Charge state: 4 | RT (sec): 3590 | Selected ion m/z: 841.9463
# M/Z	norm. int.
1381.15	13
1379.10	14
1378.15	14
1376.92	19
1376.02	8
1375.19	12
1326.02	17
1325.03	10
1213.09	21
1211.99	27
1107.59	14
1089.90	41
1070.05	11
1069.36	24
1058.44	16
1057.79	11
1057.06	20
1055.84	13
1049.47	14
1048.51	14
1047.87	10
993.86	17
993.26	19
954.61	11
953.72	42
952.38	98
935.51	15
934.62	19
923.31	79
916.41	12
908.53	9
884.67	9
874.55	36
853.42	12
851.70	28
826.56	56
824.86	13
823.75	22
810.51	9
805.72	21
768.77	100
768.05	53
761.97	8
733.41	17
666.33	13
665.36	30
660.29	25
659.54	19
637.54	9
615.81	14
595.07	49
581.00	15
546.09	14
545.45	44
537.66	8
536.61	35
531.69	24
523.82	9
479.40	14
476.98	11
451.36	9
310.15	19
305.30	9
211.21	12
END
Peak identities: {"1055.84": "y6+", "1211.99": "y8+ +GV", "1325.03": "y9+ +L", "768.05": "y11++ +PI", "615.81": "y14+++ +PPD", "479.40": "b2+ +(+304.21)-SS", "851.70": "b4+ +WW", "545.45": "b6++ +TH", "595.07": "b7++ +V", "659.54": "b8++ +E", "916.41": "b13++", "934.62": "b5-H2O+", "451.36": "a2+", "637.54": "a3+", "935.51": "b5-H2O+ M+1", "1213.09": "y8+ M+1"}
Top hit: (+304.21)-SSWWTHVEM(+15.99)GPPDPILGVTEAFK(+304.21)R
Certainty: 98%
Other possibilities: none
PTMs: a TMTpro tag on the N-terminus, oxidation on M9 and a TMTpro tag on K23; Molecular formula: C142[13C]14H236N34[15N]4O42S; Precursor error: -0.3 ppm; Backbone bonds with an ion: 10 of 23; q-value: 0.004; Protein's organism: Mus musculus; Measured neutral mass: 3363.756 Da; Cleavage: one end was not made by the enzyme; Order not fixed by the main ion series: S1-S2, T5-H6, M9-G10, P11-D13, P14-I15, G17-V18, T19-R24

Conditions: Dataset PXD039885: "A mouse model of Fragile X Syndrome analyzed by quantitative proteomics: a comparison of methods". The sample derives from Mus musculus. Recorded for this sample: material: cerebellum; tmt mix: wild type and Fmr1 knockout. For digestion, trypsin was used. The instrument in this experiment was Orbitrap Eclipse; ions were fragmented by HCD. Low-resolution MS/MS; allow 0.5 m/z on fragment masses.